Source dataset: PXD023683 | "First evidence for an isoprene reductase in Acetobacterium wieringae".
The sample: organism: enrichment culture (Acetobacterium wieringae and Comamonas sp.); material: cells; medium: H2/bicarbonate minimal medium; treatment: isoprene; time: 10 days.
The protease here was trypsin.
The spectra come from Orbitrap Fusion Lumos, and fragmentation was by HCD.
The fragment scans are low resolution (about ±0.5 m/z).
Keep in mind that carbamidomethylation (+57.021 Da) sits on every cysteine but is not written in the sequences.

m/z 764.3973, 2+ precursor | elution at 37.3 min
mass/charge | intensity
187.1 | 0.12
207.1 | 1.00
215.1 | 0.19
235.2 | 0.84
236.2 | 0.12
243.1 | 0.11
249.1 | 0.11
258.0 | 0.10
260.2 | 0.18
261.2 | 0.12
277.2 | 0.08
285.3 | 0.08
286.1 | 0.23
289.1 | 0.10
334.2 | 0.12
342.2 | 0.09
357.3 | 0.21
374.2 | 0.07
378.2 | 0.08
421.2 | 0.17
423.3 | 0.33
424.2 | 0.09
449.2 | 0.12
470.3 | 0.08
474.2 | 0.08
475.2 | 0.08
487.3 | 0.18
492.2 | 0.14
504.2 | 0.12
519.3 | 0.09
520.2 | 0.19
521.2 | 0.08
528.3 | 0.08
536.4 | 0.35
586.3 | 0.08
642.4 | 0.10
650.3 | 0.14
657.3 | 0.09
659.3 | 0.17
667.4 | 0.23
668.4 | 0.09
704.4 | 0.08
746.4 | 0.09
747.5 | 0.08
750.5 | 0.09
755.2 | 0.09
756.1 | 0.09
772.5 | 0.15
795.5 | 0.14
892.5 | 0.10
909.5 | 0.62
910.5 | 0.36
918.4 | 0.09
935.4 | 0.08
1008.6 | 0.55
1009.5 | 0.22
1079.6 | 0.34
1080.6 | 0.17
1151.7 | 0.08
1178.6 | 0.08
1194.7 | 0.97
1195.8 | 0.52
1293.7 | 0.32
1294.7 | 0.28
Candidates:
* AYVDAVNQMLYIK | 0.99
Molecular formula: C70H110N16O20S
Monoisotopic mass: 1526.7803 Da
Mass error: -0.2 ppm
Share of listed intensity explained: 70%
Bond coverage: 10 of 12
Measured neutral mass: 1526.780 Da
Matched peaks:
260.2: y2
423.3: y3
536.4: y4
667.4: y5
795.5: y6
909.5: y7
1008.6: y8
1079.6: y9
1194.7: y10
1293.7: y11
235.2: b2
334.2: b3
449.2: b4
520.2: b5
243.1: y2-NH3
519.3: y4-NH3
650.3: y5-NH3
892.5: y7-NH3
207.1: a2
421.2: a4
492.2: a5
424.2: y3 M+1
521.2: b5 M+1
668.4: y5 M+1
910.5: y7 M+1
1009.5: y8 M+1
1080.6: y9 M+1
1195.8: y10 M+1
1294.7: y11 M+1